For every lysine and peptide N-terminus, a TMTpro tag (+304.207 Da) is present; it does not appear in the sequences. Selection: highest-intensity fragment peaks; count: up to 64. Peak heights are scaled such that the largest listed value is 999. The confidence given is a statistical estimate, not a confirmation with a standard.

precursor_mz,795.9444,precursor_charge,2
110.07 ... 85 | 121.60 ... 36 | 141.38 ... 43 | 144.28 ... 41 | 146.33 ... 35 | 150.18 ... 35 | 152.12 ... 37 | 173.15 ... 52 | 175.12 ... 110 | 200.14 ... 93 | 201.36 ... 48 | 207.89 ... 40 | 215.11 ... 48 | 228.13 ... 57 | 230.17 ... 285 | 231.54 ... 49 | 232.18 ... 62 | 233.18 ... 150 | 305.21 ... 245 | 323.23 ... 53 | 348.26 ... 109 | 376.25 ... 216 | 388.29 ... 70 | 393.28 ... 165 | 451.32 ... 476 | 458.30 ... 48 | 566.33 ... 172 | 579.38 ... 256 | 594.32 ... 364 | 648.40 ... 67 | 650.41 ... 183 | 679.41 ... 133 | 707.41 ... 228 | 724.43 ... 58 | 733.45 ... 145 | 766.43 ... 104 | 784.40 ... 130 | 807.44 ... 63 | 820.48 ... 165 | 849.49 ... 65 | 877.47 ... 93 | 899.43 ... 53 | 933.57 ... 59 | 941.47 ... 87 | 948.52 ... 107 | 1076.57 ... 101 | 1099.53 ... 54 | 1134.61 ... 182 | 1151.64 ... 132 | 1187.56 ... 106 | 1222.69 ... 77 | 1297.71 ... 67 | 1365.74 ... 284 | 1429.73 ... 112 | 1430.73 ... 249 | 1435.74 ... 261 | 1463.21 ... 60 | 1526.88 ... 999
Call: AW[Dioxidation]LSM[Oxidation]AQK (0.90)
Monoisotopic mass: 1589.8733 Da | Error: +0.6 ppm | Bonds covered: 6 of 7 | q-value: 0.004 | From protein: Spectrin beta chain, erythrocytic (Sptb, P15508) | Position in protein: 1067-1074 | Taxon: Mus musculus | Neutral mass: 1589.874 Da | Order not shown by the fragments: S4-M5
What each peak is: 305.21 whole tag, 348.26 a1, 376.25 b1, 451.32 y1, 566.33 a2, 579.38 y2, 594.32 b2, 650.41 y3, 679.41 a3, 707.41 b3, 733.45 y4-64, 820.48 y5-64, 877.47 b5-64, 933.57 y6-64, 941.47 b5, 1076.57 b7-64, 1151.64 y7-64

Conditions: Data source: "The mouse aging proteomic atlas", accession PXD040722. The origin of the sample is Mus musculus. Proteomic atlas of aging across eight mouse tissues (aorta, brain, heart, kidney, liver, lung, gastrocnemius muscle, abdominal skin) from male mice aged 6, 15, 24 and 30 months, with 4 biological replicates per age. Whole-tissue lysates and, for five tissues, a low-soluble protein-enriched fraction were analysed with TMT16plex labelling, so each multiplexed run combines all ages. Experimental condition: strain: C57BL/6J; genotype: wild type; mixed in run: ages 6, 15, 24 and 30 months. Digestion protease: trypsin. Measurements were performed with Orbitrap Fusion Lumos as the instrument.